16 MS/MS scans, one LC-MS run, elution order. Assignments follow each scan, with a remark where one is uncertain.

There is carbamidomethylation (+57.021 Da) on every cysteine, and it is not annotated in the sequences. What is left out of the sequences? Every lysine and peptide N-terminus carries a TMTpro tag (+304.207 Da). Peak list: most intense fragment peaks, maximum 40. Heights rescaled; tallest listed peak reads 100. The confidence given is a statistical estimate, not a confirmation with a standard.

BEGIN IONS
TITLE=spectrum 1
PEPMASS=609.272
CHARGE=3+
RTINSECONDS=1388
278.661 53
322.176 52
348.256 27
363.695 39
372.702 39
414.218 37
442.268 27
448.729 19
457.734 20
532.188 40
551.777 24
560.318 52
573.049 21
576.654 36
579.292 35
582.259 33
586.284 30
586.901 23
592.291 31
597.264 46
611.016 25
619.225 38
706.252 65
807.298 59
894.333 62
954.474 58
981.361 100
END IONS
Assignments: 532.188 [y4], 619.225 [y5], 706.252 [y6], 807.298 [y7], 894.333 [y8], 981.361 [y9], 442.268 [b1], 278.661 [b2++], 322.176 [b3++], 372.702 [b4++], 363.695 [b4-H2O++], 414.218 [b5-H2O++], 457.734 [b6-H2O++], 551.777 [b8-H2O++]
Sequence: HNSTTSSTSSGGY(ph)R
Conf.: 99%
Bond coverage: 10 of 13
Taxon: Homo sapiens
Measured neutral mass: 1824.794 Da
Order taken from the database: G11-R14

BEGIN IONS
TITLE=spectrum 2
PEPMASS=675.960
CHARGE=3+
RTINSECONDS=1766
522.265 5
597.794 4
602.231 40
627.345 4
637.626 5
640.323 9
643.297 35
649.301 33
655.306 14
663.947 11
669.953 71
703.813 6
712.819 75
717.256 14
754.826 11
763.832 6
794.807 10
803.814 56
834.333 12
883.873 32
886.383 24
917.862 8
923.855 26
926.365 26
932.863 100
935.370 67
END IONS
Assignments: 602.231 [y4], 717.256 [y5], 803.814 [y13++], 640.323 [b3], 597.794 [b8++], 655.306 [b9++], 712.819 [b10++], 834.333 [b11++], 794.807 [y13-H2O++], 703.813 [b10-H2O++], 917.862 [b13-NH3++], 643.297 [p-H3PO4+++], 669.953 [p-H2O+++]
Sequence: DYGHSSSRDDY(ph)PSR
Conf.: 98%
Bond coverage: 6 of 13
Measured neutral mass: 2024.858 Da
Order taken from the database: Y2-G3, H4-R8, P12-R14

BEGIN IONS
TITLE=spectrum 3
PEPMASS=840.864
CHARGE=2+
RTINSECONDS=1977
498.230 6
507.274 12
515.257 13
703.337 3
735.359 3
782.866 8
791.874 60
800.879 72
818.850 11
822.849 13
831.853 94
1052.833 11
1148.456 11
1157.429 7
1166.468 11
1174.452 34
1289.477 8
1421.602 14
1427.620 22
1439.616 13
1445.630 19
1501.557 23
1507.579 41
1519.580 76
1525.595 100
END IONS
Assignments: 515.257 [y4], 703.337 [y6], 1174.452 [y9], 1289.477 [y10], 507.274 [b2], 735.359 [b4], 1166.468 [b7], 498.230 [y4-NH3], 1157.429 [y9-NH3], 1148.456 [b7-H2O], 791.874 [p-H3PO4++], 831.853 [p-H2O++]
Sequence: SDNNY(ph)STPNER
Conf.: 99%
Bond coverage: 5 of 10
Taxon: Homo sapiens
Measured neutral mass: 1679.713 Da
Order taken from the database: S6-T7, P8-R11

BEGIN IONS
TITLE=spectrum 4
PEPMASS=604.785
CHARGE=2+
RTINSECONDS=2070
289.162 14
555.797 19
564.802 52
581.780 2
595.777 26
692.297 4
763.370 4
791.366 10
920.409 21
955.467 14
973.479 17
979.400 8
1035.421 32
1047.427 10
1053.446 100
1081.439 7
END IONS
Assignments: 289.162 [y2], 692.297 [b3], 791.366 [b4], 920.409 [b5], 763.370 [a4], 555.797 [p-H3PO4++], 595.777 [p-H2O++]
Sequence: SY(ph)GVENR
Conf.: 95%
Bond coverage: 3 of 6
Taxon: Homo sapiens
Measured neutral mass: 1207.555 Da
Order taken from the database: S1-G3, N6-R7

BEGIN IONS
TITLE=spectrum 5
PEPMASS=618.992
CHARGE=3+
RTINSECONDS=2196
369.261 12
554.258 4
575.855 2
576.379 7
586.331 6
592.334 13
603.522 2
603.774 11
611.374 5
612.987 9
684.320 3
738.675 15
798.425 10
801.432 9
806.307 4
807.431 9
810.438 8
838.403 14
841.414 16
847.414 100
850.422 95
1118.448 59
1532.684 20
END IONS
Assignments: 806.307 [y6], 1118.448 [y9], 369.261 [b1++], 575.855 [b5++], 611.374 [b6++], 586.331 [p-H3PO4+++], 612.987 [p-H2O+++]
Sequence: KPSQTASY(ph)ER
Conf.: 90%
Bond coverage: 4 of 9
Taxon: Homo sapiens
Measured neutral mass: 1853.954 Da
Order taken from the database: P2-Q4, S7-R10

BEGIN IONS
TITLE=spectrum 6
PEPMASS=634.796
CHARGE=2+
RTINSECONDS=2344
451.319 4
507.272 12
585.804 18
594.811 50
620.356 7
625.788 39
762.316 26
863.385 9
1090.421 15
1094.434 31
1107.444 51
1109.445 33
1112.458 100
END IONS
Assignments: 762.316 [y6], 507.272 [b2], 620.356 [b3], 863.385 [b4], 585.804 [p-H3PO4++], 625.788 [p-H2O++]
Sequence: SDLY(ph)SSGR
Conf.: 90%
Bond coverage: 3 of 7
Taxon: Homo sapiens
Measured neutral mass: 1267.577 Da
Order taken from the database: S1-D2, S5-R8

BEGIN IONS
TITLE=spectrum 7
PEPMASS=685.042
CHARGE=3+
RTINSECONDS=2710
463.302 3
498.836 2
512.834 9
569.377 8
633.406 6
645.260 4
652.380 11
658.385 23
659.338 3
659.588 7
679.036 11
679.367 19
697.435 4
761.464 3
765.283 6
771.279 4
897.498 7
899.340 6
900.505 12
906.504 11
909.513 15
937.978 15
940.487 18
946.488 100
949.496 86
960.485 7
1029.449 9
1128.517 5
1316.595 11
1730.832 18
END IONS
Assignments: 1029.449 [y7], 1128.517 [y8], 1316.595 [y10], 463.302 [b3++], 512.834 [b4++], 569.377 [b5++], 633.406 [b6++], 697.435 [b7++], 761.464 [b8++], 771.279 [y5-NH3], 899.340 [y6-NH3], 652.380 [p-H3PO4+++], 679.036 [p-H2O+++], 679.367 [p-NH3+++]
Sequence: KSTVLQQQY(ph)NR
Conf.: 99%
Bond coverage: 7 of 10
Taxon: Homo sapiens
Measured neutral mass: 2052.104 Da
Order taken from the database: S2-T3, Y9-R11

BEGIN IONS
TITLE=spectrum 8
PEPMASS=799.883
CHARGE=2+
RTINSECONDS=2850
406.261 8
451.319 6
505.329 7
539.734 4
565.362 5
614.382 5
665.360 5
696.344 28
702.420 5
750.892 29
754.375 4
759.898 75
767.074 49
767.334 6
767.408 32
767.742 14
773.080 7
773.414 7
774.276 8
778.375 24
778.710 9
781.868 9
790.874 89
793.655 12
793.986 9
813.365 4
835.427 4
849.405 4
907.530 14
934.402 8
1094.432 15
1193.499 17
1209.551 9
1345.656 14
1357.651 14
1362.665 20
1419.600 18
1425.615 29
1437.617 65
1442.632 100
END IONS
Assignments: 934.402 [y7], 1094.432 [y8], 1193.499 [y9], 406.261 [b1], 505.329 [b2], 665.360 [b3], 1209.551 [b7], 835.427 [b5-H2O], 750.892 [p-H3PO4++], 790.874 [p-H2O++]
Sequence: TVCSTY(ph)LQSR
Conf.: 85%
Bond coverage: 4 of 9
Taxon: Homo sapiens
Measured neutral mass: 1597.751 Da
Order taken from the database: S4-L7, Q8-R10

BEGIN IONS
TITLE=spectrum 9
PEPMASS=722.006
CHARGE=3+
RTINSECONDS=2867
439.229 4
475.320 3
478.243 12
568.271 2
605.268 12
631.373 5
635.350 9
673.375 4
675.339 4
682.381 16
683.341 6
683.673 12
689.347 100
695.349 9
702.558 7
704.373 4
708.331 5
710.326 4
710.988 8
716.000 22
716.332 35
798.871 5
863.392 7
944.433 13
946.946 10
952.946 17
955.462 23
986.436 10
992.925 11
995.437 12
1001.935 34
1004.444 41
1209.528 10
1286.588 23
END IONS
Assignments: 439.229 [y3], 568.271 [y4], 1209.528 [y8], 605.268 [y8++], 478.243 [b5++], 798.871 [b9++], 863.392 [b10++], 986.436 [b12-H2O++], 689.347 [p-H3PO4+++], 716.000 [p-H2O+++], 716.332 [p-NH3+++]
Sequence: SREYDRLY(ph)EEYTR
Conf.: 90%
Bond coverage: 3 of 12
Taxon: Homo sapiens
Measured neutral mass: 2162.996 Da
Order taken from the database: S1-D5, R6-E9, Y11-R13

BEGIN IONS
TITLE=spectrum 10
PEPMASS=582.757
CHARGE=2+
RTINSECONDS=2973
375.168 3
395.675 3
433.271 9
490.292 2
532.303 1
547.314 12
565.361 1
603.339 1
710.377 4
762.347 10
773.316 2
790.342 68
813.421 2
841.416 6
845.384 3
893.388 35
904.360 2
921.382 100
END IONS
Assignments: 375.168 [y3], 433.271 [b1], 490.292 [b2], 547.314 [b3], 790.342 [b4], 921.382 [b5], 773.316 [b4-NH3], 904.360 [b5-NH3], 762.347 [a4], 893.388 [a5]
Sequence: QGGY(ph)MPQ
Conf.: 99%
Bond coverage: 5 of 6
Taxon: Homo sapiens
Measured neutral mass: 1163.499 Da
Order taken from the database: P6-Q7

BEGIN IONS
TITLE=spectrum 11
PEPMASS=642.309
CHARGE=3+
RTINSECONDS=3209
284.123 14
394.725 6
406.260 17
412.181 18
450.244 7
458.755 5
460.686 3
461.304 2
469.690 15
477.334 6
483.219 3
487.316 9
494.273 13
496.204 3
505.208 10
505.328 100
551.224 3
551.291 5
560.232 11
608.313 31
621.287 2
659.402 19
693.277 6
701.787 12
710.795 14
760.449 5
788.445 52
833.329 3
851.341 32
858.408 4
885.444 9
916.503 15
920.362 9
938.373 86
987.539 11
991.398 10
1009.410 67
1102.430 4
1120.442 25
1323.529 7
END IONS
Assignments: 450.244 [y3], 551.291 [y4], 608.313 [y5], 851.341 [y6], 938.373 [y7], 469.690 [y7++], 1009.410 [y8], 505.208 [y8++], 1323.529 [y11], 710.795 [y12++], 406.260 [b1], 505.328 [b2], 659.402 [b4], 788.445 [b5], 916.503 [b6], 987.539 [b7], 833.329 [y6-H2O], 920.362 [y7-H2O], 460.686 [y7-H2O++], 991.398 [y8-H2O], 496.204 [y8-H2O++], 1120.442 [y9-NH3], 560.232 [y9-H2O++], 701.787 [y12-H2O++], 487.316 [b2-H2O], 477.334 [a2], 760.449 [a5], 284.123 [int. PGE], 412.181 [int. PGEQ], 483.219 [int. PGEQA]
Sequence: TVPGEQASY(ph)GTFQR
Conf.: 99%
Bond coverage: 11 of 13
Taxon: Homo sapiens
Measured neutral mass: 1923.905 Da
Order taken from the database: F12-R14

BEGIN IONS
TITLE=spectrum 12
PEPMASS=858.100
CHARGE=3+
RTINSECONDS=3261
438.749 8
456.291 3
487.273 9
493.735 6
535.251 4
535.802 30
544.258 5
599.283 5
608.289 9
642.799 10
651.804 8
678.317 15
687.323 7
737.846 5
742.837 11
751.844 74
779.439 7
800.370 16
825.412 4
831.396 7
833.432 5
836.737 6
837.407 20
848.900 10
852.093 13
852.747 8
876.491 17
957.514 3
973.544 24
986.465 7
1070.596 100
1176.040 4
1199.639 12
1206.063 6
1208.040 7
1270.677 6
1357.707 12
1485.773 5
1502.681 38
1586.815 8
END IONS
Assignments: 456.291 [y4], 779.439 [y7], 876.491 [y8], 438.749 [y8++], 973.544 [y9], 487.273 [y9++], 1070.596 [y10], 535.802 [y10++], 1199.639 [y11], 1270.677 [y12], 1357.707 [y13], 1485.773 [y14], 1586.815 [y15], 986.465 [b5], 493.735 [b5++], 544.258 [b6++], 608.289 [b7++], 651.804 [b8++], 687.323 [b9++], 1502.681 [b10], 751.844 [b10++], 800.370 [b11++], 848.900 [b12++], 831.396 [b4-H2O], 535.251 [b6-H2O++], 599.283 [b7-H2O++], 642.799 [b8-H2O++], 678.317 [b9-H2O++], 742.837 [b10-H2O++], 852.093 [p-H2O+++]
Sequence: Y(ph)STLHTQSAEPPPPPEPARI
Conf.: 99%
Bond coverage: 10 of 19
Taxon: Homo sapiens
Measured neutral mass: 2571.278 Da
Order taken from the database: Y1-H5, P14-E16, P17-I20

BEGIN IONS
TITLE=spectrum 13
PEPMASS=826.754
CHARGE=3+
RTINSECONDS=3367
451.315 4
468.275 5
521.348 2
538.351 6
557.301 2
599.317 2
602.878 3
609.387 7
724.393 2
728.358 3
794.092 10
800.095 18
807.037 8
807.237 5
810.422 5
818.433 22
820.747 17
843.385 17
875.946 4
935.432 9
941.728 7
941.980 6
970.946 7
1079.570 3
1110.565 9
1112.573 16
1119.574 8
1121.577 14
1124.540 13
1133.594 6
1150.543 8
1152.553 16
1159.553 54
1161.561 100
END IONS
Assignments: 451.315 [y1], 538.351 [y2], 609.387 [y3], 521.348 [y4++], 602.878 [y5++], 724.393 [y6++], 818.433 [y8++], 875.946 [y9++], 468.275 [b1], 599.317 [b2], 728.358 [b3], 843.385 [b4], 935.432 [b9++], 970.946 [b10++], 794.092 [p-H3PO4+++], 820.747 [p-H2O+++]
Sequence: YMEDSTY(ph)YKASK
Conf.: 90%
Next best: YMEDSTYY(ph)KASK - 10%
Positional isomers that this scan does not fully resolve.
Bond coverage: 10 of 11
Taxon: Homo sapiens
Measured neutral mass: 2477.240 Da
Order taken from the database: S5-T6

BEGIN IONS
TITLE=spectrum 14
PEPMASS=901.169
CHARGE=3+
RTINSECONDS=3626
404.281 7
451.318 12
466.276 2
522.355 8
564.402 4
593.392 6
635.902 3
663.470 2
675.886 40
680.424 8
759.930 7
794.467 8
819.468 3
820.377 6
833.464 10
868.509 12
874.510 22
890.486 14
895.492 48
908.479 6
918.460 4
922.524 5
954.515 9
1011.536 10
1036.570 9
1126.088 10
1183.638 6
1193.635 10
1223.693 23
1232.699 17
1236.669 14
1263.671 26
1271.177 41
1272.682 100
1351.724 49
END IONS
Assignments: 451.318 [y1], 522.355 [y2], 593.392 [y3], 680.424 [y4], 794.467 [y5], 922.524 [y6], 1036.570 [y7], 1183.638 [y8], 1351.724 [y10], 404.281 [b1], 918.460 [b5], 675.886 [b6++], 759.930 [b8++], 833.464 [b9++], 890.486 [b10++], 954.515 [b11++], 1011.536 [b12++], 1126.088 [b15++], 1236.669 [y9-H2O], 868.509 [p-H3PO4+++], 895.492 [p-NH3+++]
Sequence: VY(ph)GTIKPAFNQNSAAK
Conf.: 99%
Bond coverage: 11 of 15
Taxon: Homo sapiens
Measured neutral mass: 2700.485 Da
Order taken from the database: Y2-I5, P7-A8

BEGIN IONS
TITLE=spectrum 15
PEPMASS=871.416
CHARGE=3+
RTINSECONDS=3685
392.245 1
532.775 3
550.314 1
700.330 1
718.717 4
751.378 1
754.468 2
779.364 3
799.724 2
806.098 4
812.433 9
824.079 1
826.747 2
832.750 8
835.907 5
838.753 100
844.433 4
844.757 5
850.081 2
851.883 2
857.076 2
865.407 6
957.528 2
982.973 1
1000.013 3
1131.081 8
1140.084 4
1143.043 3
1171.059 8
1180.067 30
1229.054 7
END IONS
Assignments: 532.775 [y5++], 700.330 [y8++], 779.364 [y10++], 835.907 [y11++], 392.245 [b1], 550.314 [b3], 982.973 [y15-H3PO4++], 957.528 [b8-H3PO4], 838.753 [p-H3PO4+++], 865.407 [p-H2O+++]
Sequence: STGPGAS(ph)LGTGYDRKDY(ph)V
Conf.: 75%
Next best: STGPGAS(ph)LGTGY(ph)DRKDYV - 15%
Positional isomers that this scan does not fully resolve.
Taxon: Homo sapiens
Measured neutral mass: 2611.226 Da

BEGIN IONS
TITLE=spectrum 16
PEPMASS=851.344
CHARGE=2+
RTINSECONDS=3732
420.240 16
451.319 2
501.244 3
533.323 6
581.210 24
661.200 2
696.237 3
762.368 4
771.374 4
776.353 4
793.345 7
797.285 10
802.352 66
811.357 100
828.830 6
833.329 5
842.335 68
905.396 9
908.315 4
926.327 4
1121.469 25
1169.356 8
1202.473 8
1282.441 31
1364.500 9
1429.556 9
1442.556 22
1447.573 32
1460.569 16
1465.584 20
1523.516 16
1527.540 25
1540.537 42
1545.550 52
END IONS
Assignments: 581.210 [y3], 696.237 [y4], 797.285 [y5], 926.327 [y6], 1169.356 [y7], 1282.441 [y8], 420.240 [b1], 533.323 [b2], 776.353 [b3], 905.396 [b4], 1121.469 [b6], 1364.500 [b7], 908.315 [y6-H2O], 802.352 [p-H3PO4++], 842.335 [p-H2O++]
Sequence: DIY(ph)ETDY(ph)YR
Conf.: 95%
Bond coverage: 7 of 8
Measured neutral mass: 1700.673 Da
Order taken from the database: Y8-R9

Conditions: Sample: Homo sapiens. Urea lysis, reduction/alkylation, trypsin digestion, TMTpro labelling; pTyr immunoprecipitation or high-pH reversed-phase fractionation with IMAC phosphopeptide enrichment; nanoLC-MS/MS on a Q Exactive HF-X, top-20 DDA. The proteins underwent trypsin digestion.